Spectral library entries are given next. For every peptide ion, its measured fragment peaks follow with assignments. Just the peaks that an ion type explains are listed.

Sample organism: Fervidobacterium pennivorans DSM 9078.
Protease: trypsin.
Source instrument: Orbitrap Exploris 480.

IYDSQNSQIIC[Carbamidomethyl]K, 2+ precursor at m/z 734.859
BEGIN PEAKS
129.102 = 26% y1-H2O
130.086 = 8% y1-NH3
133.043 = 4% imm. C(cam)
136.076 = 100% imm. Y
147.113 = 22% y1
203.066 = 3% int DS
216.097 = 9% int SQ
249.160 = 78% a2
251.103 = 3% int YD-CO
274.121 = 6% int IC[Carbamidomethyl]
277.155 = 20% b2
279.098 = 12% int YD
289.132 = 5% y2-H2O
307.143 = 50% y2
330.141 = 8% int SQN
392.181 = 12% b3
420.227 = 26% y3
443.223 = 7% int NSQI
533.312 = 13% y4
748.403 = 15% y6
845.422 = 3% y7-NH3
862.444 = 22% y7
919.375 = 4% b8-NH3
936.399 = 4% b8
973.476 = 6% y8-NH3
990.509 = 7% y8
1060.508 = 4% y9-NH3
1077.534 = 19% y9
1174.561 = 3% y10-H2O
1175.538 = 9% y10-NH3
1192.560 = 42% y10
1355.630 = 11% y11
END PEAKS
Conf.: 0.99

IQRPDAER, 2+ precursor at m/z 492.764
BEGIN PEAKS
157.108 = 6% y1-H2O
158.093 = 14% y1-NH3
175.119 = 100% y1
201.087 = 4% int AE
225.124 = 7% b2-NH3
242.150 = 21% b2
294.142 = 6% y5²⁺
363.679 = 4% y6-NH3²⁺
370.256 = 4% a3
372.195 = 7% y6²⁺
375.199 = 76% y3
381.222 = 4% b3-NH3
398.252 = 23% b3
427.711 = 10% y7-NH3²⁺
436.226 = 10% y7²⁺
483.764 = 4% precursor-H2O²⁺
484.253 = 12% precursor-NH3²⁺
490.224 = 3% y4
587.278 = 70% y5
610.330 = 68% b5
681.373 = 11% b6
726.352 = 29% y6-NH3
782.413 = 22% a7
793.391 = 4% b7-NH3
810.409 = 43% b7
854.408 = 29% y7-NH3
END PEAKS
Conf.: 0.99

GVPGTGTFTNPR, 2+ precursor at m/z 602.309
BEGIN PEAKS
120.081 = 12% imm. F
127.086 = 18% int PG-CO
129.102 = 62% a2
155.081 = 63% int PG
157.097 = 11% b2
159.077 = 7% int GT
175.120 = 19% y1
197.129 = 9% int VP
212.104 = 9% int NP
255.146 = 11% y2-NH3
256.128 = 27% int PGT
272.171 = 23% y2
295.140 = 5% int TNP-H2O
313.151 = 11% int TNP
359.191 = 15% y6-H2O²⁺
386.214 = 11% y3
438.223 = 14% y8-H2O²⁺
466.734 = 14% y9-H2O²⁺
487.264 = 22% y4
515.259 = 93% y10-H2O²⁺
524.265 = 92% y10²⁺
634.330 = 45% y5
735.376 = 26% y6
792.400 = 66% y7
875.438 = 7% y8-H2O
893.449 = 63% y8
932.453 = 22% b10
950.467 = 100% y9
1047.531 = 29% y10
END PEAKS
Conf.: 0.99

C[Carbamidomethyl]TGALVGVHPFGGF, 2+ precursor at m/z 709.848
BEGIN PEAKS
120.081 = 100% imm. F
133.043 = 44% a1
234.091 = 38% a2
262.087 = 25% b2
301.095 = 16% b3-H2O
319.107 = 34% b3
390.144 = 27% b4
524.250 = 52% y5
661.308 = 24% y6
817.396 = 38% y8
916.464 = 36% y9
1029.555 = 24% y10
1157.612 = 33% y12
END PEAKS
Conf.: 0.99